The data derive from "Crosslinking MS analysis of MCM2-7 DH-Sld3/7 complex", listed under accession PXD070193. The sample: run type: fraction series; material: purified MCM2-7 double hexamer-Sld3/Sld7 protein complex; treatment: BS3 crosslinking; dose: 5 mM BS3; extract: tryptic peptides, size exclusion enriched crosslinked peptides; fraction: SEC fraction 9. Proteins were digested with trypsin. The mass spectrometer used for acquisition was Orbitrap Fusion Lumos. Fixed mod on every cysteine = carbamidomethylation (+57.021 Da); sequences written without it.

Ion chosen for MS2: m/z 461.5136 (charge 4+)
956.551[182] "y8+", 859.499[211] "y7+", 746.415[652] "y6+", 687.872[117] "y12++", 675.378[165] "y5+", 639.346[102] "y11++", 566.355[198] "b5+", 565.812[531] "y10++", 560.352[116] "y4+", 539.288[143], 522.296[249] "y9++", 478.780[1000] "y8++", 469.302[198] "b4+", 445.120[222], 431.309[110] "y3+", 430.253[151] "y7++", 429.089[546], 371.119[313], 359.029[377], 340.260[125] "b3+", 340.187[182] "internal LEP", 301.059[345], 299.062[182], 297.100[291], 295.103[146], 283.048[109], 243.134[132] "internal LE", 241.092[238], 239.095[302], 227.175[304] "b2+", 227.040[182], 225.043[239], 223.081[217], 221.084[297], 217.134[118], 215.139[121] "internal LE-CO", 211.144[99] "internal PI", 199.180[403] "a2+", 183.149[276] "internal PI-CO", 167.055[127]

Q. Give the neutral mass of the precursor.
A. 1842.025 Da, calculated as (m/z − 1.00728) × 4.

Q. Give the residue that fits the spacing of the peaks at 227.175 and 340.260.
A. The observed gap, 113.085, agrees with the residue mass of leucine or isoleucine (L/I), 113.084.

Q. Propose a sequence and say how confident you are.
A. LLLEPFSSPIADEKRK
Assignment confidence: very strong, 99%

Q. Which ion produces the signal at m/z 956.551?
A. That's y8+ at m/z 956.551, in other words the last 8 residues (PIADEKRK), charge 1+.

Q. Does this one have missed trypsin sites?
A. Missed cleavage count: 2; located after K14 and R15.

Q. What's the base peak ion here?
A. m/z 478.780 is identified as y8++, representing the last 8 residues (PIADEKRK), charge 2+.